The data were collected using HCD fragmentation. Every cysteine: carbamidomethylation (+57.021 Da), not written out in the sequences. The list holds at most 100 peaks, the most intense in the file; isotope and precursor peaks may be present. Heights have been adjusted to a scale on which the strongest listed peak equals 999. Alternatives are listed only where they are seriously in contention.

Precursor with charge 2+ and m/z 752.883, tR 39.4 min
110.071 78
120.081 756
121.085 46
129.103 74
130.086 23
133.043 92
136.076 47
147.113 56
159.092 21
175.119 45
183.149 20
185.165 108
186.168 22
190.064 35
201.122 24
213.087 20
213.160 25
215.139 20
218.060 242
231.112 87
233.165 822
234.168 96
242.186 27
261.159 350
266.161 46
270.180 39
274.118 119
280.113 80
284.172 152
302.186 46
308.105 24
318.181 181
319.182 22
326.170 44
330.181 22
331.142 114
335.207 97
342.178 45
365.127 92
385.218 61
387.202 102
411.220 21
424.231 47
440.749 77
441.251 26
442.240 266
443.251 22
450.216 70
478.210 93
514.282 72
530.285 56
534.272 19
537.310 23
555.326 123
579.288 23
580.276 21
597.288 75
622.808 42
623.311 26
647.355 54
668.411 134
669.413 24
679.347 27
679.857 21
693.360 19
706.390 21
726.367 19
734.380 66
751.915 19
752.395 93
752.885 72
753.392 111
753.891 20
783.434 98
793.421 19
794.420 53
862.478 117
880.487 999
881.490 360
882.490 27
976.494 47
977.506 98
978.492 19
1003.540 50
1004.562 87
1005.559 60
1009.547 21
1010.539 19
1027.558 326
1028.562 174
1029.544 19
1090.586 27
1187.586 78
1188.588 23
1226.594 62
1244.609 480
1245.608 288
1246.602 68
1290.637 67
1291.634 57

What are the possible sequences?
FLGCFPDIIGTHK [very strong, 99%]

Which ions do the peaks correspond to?
110.071 -> immonium H | 120.081 -> immonium F | 121.085 -> immonium F M+1 | 129.103 -> y1-H2O | 130.086 -> y1-NH3 | 133.043 -> immonium C(cam) | 147.113 -> y1 | 190.064 -> internal-GC-CO | 213.087 -> internal-PD | 218.060 -> internal-GC | 233.165 -> a2 | 234.168 -> a2 M+1 | 261.159 -> b2 | 266.161 -> y2-H2O | 280.113 -> internal-CF-CO | 284.172 -> y2 | 308.105 -> internal-CF | 318.181 -> b3 | 319.182 -> b3 M+1 | 326.170 -> internal-PDI | 331.142 -> internal-LGC | 365.127 -> internal-GCF | 385.218 -> y3 | 424.231 -> y4-H2O | 440.749 -> y8++ | 441.251 -> y8++ M+1 | 442.240 -> y4 | 450.216 -> a4 | 478.210 -> b4 | 514.282 -> y9++ | 537.310 -> y5-H2O | 555.326 -> y5 | 622.808 -> y11++ | 623.311 -> y11++ M+1 | 668.411 -> y6 | 669.413 -> y6 M+1 | 679.347 -> y12++ | 752.885 -> prec++ | 753.392 -> prec++ M+1 | 753.891 -> prec++ M+2 | 783.434 -> y7 | 862.478 -> y8-H2O | 880.487 -> y8 | 881.490 -> y8 M+1 | 882.490 -> y8 M+2 | 1009.547 -> y9-H2O | 1027.558 -> y9 | 1028.562 -> y9 M+1 | 1187.586 -> y10 | 1188.588 -> y10 M+1 | 1226.594 -> y11-H2O | 1244.609 -> y11 | 1245.608 -> y11 M+1 | 1246.602 -> y11 M+2

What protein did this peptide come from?
Sorting nexin-9 (SNX9, Q9Y5X1), residues 499 to 511.